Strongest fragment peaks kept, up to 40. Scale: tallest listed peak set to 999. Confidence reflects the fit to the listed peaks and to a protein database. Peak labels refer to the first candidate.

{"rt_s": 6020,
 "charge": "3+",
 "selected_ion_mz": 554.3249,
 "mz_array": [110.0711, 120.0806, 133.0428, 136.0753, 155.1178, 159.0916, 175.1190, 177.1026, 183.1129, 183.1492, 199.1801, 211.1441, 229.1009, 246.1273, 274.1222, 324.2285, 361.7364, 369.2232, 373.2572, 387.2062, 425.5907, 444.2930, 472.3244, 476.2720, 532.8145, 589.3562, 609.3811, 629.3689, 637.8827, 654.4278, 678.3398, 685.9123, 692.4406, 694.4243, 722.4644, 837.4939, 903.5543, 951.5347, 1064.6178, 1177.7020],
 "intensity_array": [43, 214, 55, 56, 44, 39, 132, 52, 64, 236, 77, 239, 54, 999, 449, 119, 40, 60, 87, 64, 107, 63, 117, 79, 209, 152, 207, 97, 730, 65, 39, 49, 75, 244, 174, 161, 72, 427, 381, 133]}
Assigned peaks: 110.0711 [immonium H], 133.0428 [a1], 175.1190 [y1], 183.1492 [int. LP-CO], 211.1441 [int. LP], 246.1273 [a2], 274.1222 [b2], 324.2285 [int. ILP], 361.7364 [y6^2], 373.2572 [y3], 387.2062 [b3], 425.5907 [y11^3], 472.3244 [y4], 476.2720 [y8^2], 532.8145 [y9^2], 589.3562 [y10^2], 609.3811 [y5], 629.3689 [y11-NH3^2], 637.8827 [y11^2], 685.9123 [y12-NH3^2], 694.4243 [y12^2], 722.4644 [y6], 837.4939 [y7], 951.5347 [y8], 1064.6178 [y9], 1177.7020 [y10]
Plausible peptides:
1. C[+57.0215]ILPLLNDLHVVVR [0.99]
PTMs: carbamidomethylation on C1
Elemental formula: C75H129N21O19S
Monoisotopic mass: 1659.9494 Da
Error: +2.1 ppm
Intensity explained: 85%
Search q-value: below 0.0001
Protein: Aquarius, putative (TGME49_314410, S8G2P7)
Protein positions: 617-630
Species: Toxoplasma gondii
Precursor neutral mass: 1659.953 Da
Order not shown by the fragments: C1-I2

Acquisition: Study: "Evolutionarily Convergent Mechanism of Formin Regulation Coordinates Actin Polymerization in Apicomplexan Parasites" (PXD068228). Species of origin: Toxoplasma gondii ME49. Sample conditions: strain: ME49; extract: in-gel tryptic digest. The protein sample was treated with trypsin for digestion. The experiment used Orbitrap Eclipse as its mass spectrometer.